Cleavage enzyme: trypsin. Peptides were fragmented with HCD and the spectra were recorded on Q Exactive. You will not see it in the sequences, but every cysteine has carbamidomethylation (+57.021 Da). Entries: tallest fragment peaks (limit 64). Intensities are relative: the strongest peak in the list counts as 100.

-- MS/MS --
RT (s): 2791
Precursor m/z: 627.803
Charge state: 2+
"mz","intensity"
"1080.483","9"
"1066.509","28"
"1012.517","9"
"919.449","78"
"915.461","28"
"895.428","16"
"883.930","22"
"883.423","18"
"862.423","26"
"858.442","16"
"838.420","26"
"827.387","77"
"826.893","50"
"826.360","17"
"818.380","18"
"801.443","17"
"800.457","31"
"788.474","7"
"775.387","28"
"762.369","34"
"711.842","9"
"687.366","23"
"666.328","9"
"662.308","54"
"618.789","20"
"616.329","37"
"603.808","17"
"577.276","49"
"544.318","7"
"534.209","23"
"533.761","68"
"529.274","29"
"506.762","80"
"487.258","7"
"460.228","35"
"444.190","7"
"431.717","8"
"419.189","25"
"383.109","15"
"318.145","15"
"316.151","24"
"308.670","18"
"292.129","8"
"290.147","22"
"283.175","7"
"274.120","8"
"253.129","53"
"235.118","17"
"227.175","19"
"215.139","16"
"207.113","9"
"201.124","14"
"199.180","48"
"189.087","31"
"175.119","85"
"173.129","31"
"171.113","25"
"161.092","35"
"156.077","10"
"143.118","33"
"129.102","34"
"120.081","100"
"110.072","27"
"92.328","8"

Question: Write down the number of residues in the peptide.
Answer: 11 residues.

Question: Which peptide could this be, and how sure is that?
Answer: TSFGSLKDEDR
Match confidence: firm

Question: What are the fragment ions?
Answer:
175.119,y1
290.147,y2
419.189,y3
534.209,y4
662.308,y5
775.387,y6
862.423,y7
431.717,y7²⁺
919.449,y8
460.228,y8²⁺
1066.509,y9
533.761,y9²⁺
577.276,y10²⁺
189.087,b2
1080.483,b10
318.145,b3-H2O
161.092,a2
618.789,p-H2O²⁺
173.129,internal SL-CO
201.124,internal SL
274.120,internal SFG-H2O
292.129,internal SFG
120.081,immonium F

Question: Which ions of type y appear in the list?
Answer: y1, y2, y3, y4, y5, y6, y7, y8, y9 and y10.

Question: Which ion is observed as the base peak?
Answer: m/z 120.081, ion immonium F, the immonium ion of phenylalanine.

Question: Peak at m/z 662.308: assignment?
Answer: That's y5 at m/z 662.308, in other words the last 5 residues (KDEDR), charge 1+.